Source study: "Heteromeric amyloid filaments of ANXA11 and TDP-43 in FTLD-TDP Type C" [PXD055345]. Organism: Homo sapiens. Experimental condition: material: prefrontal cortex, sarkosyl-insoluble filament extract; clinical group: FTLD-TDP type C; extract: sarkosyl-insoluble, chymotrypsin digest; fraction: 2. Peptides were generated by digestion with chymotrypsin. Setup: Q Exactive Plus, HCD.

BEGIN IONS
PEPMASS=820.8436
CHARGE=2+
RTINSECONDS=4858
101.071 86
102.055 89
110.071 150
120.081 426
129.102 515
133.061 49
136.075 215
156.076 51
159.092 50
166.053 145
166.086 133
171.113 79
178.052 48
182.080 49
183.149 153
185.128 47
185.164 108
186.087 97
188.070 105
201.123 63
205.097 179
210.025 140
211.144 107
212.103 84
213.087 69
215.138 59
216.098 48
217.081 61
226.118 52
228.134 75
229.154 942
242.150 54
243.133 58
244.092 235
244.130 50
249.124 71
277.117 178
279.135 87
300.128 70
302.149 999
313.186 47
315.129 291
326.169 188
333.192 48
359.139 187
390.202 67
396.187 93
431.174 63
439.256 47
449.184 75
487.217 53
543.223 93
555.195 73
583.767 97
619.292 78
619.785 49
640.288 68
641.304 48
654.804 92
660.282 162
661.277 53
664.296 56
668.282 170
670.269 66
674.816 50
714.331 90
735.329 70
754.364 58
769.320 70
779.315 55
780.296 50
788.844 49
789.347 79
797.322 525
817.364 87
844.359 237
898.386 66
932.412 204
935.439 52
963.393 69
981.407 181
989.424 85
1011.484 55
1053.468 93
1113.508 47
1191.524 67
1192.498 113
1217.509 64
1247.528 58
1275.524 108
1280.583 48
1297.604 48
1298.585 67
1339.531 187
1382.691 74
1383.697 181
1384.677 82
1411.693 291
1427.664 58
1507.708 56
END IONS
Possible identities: {"HGDNMLEPSPNM(+15.99)PW": "99%"}
Monoisotopic mass: 1639.6759 Da | Mass error: -2.0 ppm | Bond coverage: 7 of 13 | From protein: Elongation factor 1-alpha 2 (EEF1A2, Q05639) | Measured neutral mass: 1639.673 Da | Stretches of unproven order: H1-M5, P8-S9, P10-N11
Peak labels:
| m/z | ion |
|---|---|
| 102.055 | imm. E |
| 110.071 | imm. H |
| 159.092 | imm. W |
| 205.097 | y1 |
| 302.149 | y2 |
| 359.139 | int(PNM(+15.99)) |
| 396.187 | int(PSPN) |
| 431.174 | y3-H2O |
| 449.184 | y3 |
| 543.223 | int(PSPNM(+15.99)) |
| 555.195 | b5 |
| 640.288 | a6 |
| 660.282 | y5 |
| 668.282 | b6 |
| 670.269 | b12^2 |
| 779.315 | b7-H2O |
| 780.296 | b7-NH3 |
| 788.844 | p-CH4SO^2 |
| 789.347 | p-CH4SO^2 iso1 |
| 797.322 | b7 |
| 844.359 | y7 |
| 963.393 | b9-H2O |
| 981.407 | b9 |
| 1192.498 | b11 |
| 1339.531 | b12 |